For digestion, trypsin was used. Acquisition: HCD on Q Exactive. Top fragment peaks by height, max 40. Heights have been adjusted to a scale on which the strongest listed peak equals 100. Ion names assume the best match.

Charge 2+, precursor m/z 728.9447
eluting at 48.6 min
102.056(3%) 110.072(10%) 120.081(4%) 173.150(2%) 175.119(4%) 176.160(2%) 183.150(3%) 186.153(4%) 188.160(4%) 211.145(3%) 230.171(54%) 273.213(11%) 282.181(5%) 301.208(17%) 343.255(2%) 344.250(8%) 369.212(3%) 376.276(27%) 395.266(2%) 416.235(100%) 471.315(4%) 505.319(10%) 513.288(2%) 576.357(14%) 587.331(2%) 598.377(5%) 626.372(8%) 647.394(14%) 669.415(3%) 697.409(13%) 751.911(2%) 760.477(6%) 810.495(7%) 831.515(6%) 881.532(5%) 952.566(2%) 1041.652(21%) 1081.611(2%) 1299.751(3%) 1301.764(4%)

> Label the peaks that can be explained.
102.056 = E immonium; 183.150 = int(PL-CO); 211.145 = int(PL); 230.171 = tag ion; 273.213 = a1; 282.181 = int(PLA); 301.208 = b1; 376.276 = y1; 395.266 = int(PLAL); 416.235 = b2; 505.319 = y2; 513.288 = b3; 576.357 = y3; 598.377 = a4; 626.372 = b4; 647.394 = y4; 669.415 = a5; 697.409 = b5; 760.477 = y5; 810.495 = b6; 831.515 = y6; 881.532 = b7; 952.566 = b8; 1041.652 = y8; 1081.611 = b9

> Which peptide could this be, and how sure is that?
[TMT6plex]-ADPLALAAEK[TMT6plex] [secure, 99%]

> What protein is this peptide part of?
Mitochondrial 10-formyltetrahydrofolate dehydrogenase (Aldh1l2, Q8K009), residues 61 to 70.

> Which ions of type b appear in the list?
b1, b2, b3, b4, b5, b6, b7, b8 and b9.

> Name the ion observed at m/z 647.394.
Ion y4 is the peak at m/z 647.394: the last 4 residues (AAEK), charge 1+.

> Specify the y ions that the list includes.
y1, y2, y3, y4, y5, y6 and y8.